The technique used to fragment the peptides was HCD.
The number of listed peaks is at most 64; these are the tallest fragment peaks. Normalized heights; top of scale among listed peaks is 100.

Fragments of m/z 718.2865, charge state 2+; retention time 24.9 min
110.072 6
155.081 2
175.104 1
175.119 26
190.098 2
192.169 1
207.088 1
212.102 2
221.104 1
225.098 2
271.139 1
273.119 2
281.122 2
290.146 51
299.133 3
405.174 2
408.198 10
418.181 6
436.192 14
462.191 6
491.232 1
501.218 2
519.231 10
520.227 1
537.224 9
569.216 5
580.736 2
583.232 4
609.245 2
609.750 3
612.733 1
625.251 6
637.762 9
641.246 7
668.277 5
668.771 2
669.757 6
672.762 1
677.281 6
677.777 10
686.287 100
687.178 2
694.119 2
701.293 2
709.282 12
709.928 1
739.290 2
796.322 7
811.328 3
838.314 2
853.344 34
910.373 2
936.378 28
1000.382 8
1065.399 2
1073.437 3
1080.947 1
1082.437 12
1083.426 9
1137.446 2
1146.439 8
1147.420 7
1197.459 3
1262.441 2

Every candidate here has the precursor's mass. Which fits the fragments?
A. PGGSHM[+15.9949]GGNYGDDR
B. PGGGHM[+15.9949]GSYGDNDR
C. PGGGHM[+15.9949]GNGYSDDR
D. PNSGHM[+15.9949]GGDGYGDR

A = PGGSHM[+15.9949]GGNYGDDR.

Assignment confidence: 99%
Annotated peaks:
175.12: y1
290.15: y2
405.17: y3
462.19: y4
625.25: y5
739.29: y6
796.32: y7
853.34: y8
1000.38: y9
1137.45: y10
569.22: y10 2+
612.73: y11 2+
641.25: y12 2+
669.76: y13 2+
155.08: b2
212.10: b3
299.13: b4
436.19: b5
583.23: b6
811.33: b9
1146.44: b12
273.12: y2-NH3
936.38: y9-CH4SO
1073.44: y10-CH4SO
537.22: y10-CH4SO 2+
580.74: y11-CH4SO 2+
609.25: y12-CH4SO 2+
637.76: y13-CH4SO 2+
281.12: b4-H2O
418.18: b5-H2O
519.23: b6-CH4SO
910.37: b10-CH4SO
271.14: a4
408.20: a5
686.29: precursor-CH4SO 2+
709.28: precursor-H2O 2+
207.09: internal-SH-H2O
225.10: internal-SH
110.07: imm. H
609.75: y12-CH4SO 2+ M+1